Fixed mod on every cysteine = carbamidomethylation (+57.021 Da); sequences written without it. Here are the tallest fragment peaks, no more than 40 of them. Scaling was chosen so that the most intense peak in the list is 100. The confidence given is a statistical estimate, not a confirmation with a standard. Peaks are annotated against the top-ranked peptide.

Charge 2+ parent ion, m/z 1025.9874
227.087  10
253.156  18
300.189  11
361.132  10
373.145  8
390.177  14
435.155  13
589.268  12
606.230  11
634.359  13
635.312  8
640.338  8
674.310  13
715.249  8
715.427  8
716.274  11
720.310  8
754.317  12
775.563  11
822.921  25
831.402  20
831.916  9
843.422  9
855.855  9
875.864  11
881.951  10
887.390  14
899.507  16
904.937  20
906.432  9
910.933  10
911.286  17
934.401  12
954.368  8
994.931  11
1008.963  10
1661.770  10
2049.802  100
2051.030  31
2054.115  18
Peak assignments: {"y8": 899.507, "y16++": 831.402, "y17++ +F": 904.937, "b3 +NQF": 390.177, "b9": 934.401}
Peptide call: NQFPSASDSSMGQLANLQR
Certainty: tentative
Next best: none in contention
Measured neutral mass: 2049.960 Da

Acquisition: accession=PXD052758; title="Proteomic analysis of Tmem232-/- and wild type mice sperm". Derived from Mus musculus. Digestion: trypsin. Instrument | timsTOF Pro. Fragment peaks have been charge-reduced to 1+ wherever their charge could be determined.